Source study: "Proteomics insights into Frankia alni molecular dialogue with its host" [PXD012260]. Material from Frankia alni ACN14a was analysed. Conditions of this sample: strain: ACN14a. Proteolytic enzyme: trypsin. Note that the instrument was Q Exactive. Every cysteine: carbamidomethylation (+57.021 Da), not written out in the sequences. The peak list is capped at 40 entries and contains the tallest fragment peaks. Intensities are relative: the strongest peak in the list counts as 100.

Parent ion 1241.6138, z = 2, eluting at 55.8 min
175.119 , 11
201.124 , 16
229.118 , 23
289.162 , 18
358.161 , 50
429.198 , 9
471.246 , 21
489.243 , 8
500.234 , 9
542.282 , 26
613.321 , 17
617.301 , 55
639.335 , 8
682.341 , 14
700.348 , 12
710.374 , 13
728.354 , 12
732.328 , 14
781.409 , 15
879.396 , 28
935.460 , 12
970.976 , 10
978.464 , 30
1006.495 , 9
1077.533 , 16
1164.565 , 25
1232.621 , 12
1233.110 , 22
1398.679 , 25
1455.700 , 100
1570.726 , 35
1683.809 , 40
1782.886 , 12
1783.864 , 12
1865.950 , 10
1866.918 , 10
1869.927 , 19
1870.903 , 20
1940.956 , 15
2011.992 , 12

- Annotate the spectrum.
  175.119 y1, 201.124 a2, 229.118 b2, 289.162 y2, 358.161 b3, 471.246 b4, 489.243 y4, 542.282 b5, 613.321 b6, 617.301 y5, 682.341 b7-H2O, 700.348 b7, 728.354 y13++, 732.328 y6, 781.409 b8-H2O, 879.396 y7, 935.460 y17++, 970.976 y18++, 978.464 y8, 1006.495 y19++, 1077.533 y9, 1164.565 y10, 1232.621 precursor-H2O++, 1233.110 precursor-NH3++, 1398.679 y12, 1455.700 y13, 1570.726 y14, 1683.809 y15, 1782.886 y16, 1869.927 y17, 1940.956 y18, 2011.992 y19

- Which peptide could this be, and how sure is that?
  1. DLEIAASVLDGPHSVVFDQAENR | 0.99

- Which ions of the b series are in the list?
  b2, b3, b4, b5, b6 and b7.

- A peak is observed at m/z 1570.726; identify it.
  m/z 1570.726 is y14: the last 14 residues (DGPHSVVFDQAENR), charge 1+.